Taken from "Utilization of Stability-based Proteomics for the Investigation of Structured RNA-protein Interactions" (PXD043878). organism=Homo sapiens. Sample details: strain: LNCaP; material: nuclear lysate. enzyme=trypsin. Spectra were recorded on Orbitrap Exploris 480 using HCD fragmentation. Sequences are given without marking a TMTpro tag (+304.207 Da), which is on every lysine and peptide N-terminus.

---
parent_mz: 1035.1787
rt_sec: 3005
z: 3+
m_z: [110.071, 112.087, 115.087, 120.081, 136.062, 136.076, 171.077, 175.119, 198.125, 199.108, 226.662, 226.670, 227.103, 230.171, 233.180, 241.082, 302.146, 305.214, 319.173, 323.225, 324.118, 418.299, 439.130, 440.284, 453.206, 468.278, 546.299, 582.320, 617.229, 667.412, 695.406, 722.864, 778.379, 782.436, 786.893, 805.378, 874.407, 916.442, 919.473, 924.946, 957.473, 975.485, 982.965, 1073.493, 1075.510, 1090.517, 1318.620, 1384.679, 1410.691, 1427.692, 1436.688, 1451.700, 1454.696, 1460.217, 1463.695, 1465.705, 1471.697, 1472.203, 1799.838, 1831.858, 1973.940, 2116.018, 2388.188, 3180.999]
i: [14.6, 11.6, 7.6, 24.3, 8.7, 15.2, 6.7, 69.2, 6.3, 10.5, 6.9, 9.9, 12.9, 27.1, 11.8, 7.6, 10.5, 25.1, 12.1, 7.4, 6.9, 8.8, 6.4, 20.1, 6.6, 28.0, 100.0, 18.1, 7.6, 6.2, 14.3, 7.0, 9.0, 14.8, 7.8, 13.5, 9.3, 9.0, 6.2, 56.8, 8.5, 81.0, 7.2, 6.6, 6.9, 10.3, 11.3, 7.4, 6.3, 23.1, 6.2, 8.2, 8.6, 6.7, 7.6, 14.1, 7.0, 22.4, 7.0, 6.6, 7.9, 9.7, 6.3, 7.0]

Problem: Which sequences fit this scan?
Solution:
#1 YGGISTASVDFEQPTRDGLGSDNIGSR: confident, 99%

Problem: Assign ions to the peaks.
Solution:
mz,ion
175.12,y1
319.17,y3
546.30,y5
805.38,y8
975.49,y10
1090.52,y11
722.86,y14++
786.89,y15++
924.95,y17++
1075.51,y20++
1318.62,y26++
468.28,b1
582.32,b3
695.41,b4
782.44,b5
302.15,y3-NH3
957.47,y10-H2O
1073.49,y11-NH3
1427.69,y14-NH3
778.38,y15-NH3++
1831.86,y17-NH3
916.44,y17-NH3++
440.28,a1
667.41,a4
199.11,int(PT)
112.09,immonium R-NH3
120.08,immonium F
136.08,immonium Y
305.21,tag ion